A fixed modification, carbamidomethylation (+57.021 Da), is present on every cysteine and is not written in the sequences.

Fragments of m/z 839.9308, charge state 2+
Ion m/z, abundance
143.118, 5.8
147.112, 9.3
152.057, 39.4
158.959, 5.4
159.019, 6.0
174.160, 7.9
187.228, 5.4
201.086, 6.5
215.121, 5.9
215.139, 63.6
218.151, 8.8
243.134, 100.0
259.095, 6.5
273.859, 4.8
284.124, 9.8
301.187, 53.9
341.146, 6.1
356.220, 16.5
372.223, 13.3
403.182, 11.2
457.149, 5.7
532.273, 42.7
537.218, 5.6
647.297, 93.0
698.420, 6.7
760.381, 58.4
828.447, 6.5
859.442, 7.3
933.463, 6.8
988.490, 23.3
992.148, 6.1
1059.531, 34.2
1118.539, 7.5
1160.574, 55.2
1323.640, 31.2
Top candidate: ELIYTAEVLN(+0.98)GADAAK (near certain)
Modifications: deamidation on N10; Formula: C74H119N17O27; Intensity explained: 71%; Bond coverage: 11 of 15; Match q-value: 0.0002; Protein match: Enoyl-CoA hydratase, mitochondrial (ech-5, O45106); Location: 188-203; Taxon: Caenorhabditis elegans; Stretches of unproven order: E1-L2, G11-A14
Marked peaks: y1 = 147.112; AE internal = 201.086; a2 = 215.139; y2 = 218.151; b2 = 243.134; b3 = 356.220; y6 = 532.273; y7 = 647.297; y8 = 760.381; y9 = 859.442; y10 = 988.490; y11 = 1059.531; y12 = 1160.574; y13 = 1323.640

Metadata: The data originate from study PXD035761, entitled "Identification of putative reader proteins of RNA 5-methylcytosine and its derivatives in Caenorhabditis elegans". Organism of origin: Caenorhabditis elegans. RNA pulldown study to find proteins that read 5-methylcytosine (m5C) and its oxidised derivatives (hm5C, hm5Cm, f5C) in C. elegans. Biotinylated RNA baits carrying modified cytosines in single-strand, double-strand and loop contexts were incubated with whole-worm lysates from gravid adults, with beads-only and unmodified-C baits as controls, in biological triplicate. Proteolytic enzyme: trypsin. MS used: Q Exactive. These are deconvoluted peaks, so an ion of higher charge, the precursor included, can appear at its 1+ m/z.